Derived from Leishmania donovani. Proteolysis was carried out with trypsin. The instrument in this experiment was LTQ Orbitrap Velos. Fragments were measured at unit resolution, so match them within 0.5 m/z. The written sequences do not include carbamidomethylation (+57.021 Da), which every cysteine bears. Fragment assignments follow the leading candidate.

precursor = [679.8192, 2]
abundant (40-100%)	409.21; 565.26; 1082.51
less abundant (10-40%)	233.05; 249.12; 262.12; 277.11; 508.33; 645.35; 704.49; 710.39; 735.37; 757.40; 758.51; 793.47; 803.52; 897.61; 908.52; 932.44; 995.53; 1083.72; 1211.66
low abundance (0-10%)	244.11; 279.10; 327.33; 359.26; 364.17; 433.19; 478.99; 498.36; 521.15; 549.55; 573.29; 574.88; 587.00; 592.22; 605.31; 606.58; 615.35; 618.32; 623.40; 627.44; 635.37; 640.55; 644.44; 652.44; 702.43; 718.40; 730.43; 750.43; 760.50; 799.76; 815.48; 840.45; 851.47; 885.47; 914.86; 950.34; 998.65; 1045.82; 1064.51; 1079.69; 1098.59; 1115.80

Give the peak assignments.
244.11 -> y2-H2O; 249.12 -> a2; 262.12 -> y2; 277.11 -> b2; 364.17 -> b3; 409.21 -> y3; 433.19 -> b4-H2O; 498.36 -> y9++; 508.33 -> y4; 565.26 -> y5; 793.47 -> y7; 851.47 -> b8; 908.52 -> y8; 932.44 -> b9-H2O; 950.34 -> b9; 995.53 -> y9; 1064.51 -> y10-H2O; 1082.51 -> y10; 1211.66 -> y11

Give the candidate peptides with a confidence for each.
FESSDDIGVFSR, confident, 99%